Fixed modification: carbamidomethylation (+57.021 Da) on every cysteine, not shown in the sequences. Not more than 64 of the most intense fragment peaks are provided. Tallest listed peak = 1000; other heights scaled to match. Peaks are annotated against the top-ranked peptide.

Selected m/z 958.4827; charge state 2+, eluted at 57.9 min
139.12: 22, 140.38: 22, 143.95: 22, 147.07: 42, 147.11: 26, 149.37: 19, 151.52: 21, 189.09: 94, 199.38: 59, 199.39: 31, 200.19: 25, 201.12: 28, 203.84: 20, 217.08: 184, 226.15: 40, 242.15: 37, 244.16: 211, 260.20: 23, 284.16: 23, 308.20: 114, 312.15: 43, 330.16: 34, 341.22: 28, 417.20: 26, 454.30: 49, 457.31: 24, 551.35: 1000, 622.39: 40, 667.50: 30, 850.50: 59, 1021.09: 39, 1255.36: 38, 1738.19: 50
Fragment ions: 147.11 = y1; 244.16 = y2; 454.30 = y4; 551.35 = y5; 622.39 = y6; 850.50 = y8; 217.08 = b2; 330.16 = b3; 417.20 = b4; 226.15 = y2-H2O; 312.15 = b3-H2O; 189.09 = a2; 201.12 = LS internal; 308.20 = PPL internal
Match: SELSTNSSM(ox)LDLAPPLPK (99%)
Modified residues: oxidation on M9
Theoretical neutral mass: 1914.9608 Da
Precursor error: -5.2 ppm
Bond coverage: 9 of 17
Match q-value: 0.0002
From protein: Eukaryotic translation initiation factor 3 subunit H (A0A3Q0KV84)
Measured neutral mass: 1914.951 Da

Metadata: Organism of origin: Schistosoma mansoni. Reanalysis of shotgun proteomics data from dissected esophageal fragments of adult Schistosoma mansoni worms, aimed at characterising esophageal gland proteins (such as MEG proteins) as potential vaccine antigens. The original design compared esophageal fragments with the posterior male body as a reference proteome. Recorded for this sample: material: esophageal fragment of adult worm; time: adult, 45 days after mouse infection. For digestion, trypsin was used. The spectra were recorded on Q Exactive HF.